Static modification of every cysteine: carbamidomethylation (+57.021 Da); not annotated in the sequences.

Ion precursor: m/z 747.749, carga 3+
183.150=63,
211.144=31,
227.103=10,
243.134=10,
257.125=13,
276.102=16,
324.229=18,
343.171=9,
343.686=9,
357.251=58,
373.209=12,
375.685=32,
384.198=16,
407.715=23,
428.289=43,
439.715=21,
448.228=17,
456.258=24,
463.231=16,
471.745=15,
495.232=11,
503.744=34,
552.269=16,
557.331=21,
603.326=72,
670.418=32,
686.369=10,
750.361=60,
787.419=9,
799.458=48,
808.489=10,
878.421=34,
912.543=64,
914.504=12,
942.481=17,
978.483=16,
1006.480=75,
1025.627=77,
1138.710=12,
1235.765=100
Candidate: ARDIFM[Oxidation]QQPILLELEAPIK
Est. probability: 99%
Modified residues: oxidation on M6
Bonds covered: 14 of 18
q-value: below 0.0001
From protein: Serine/threonine-protein phosphatase (Esi_0058_0061, D7G4T1)
Taxon: Ectocarpus siliculosus
Precursor neutral mass: 2240.225 Da
Residues whose order the peaks leave open: A1-D3, P17-K19
Labelled peaks: 357.251 is y3; 428.289 is y4; 557.331 is y5; 670.418 is y6; 799.458 is y7; 912.543 is y8; 1025.627 is y9; 1138.710 is y10; 1235.765 is y11; 343.171 is b3; 456.258 is b4; 603.326 is b5; 750.361 is b6; 375.685 is b6^2+; 878.421 is b7; 439.715 is b7^2+; 1006.480 is b8; 503.744 is b8^2+; 552.269 is b9^2+; 686.369 is b6-CH4SO; 942.481 is b8-CH4SO; 495.232 is b8-NH3^2+; 978.483 is a8; 183.150 is int(PI-CO); 211.144 is int(PI); 243.134 is int(LE); 257.125 is int(QQ); 276.102 is int(M[Oxidation]Q); 324.229 is int(PIL)

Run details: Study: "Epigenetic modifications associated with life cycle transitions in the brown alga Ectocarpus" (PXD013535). The sample under study is from Ectocarpus siliculosus. Sample conditions: strain: Ec32; material: histones from isolated nuclei; extract: acid-extracted histones, SDS-PAGE gel band, protease digest. The proteins had been digested by trypsin. Spectra from Q Exactive HF-X, fragmentation method HCD.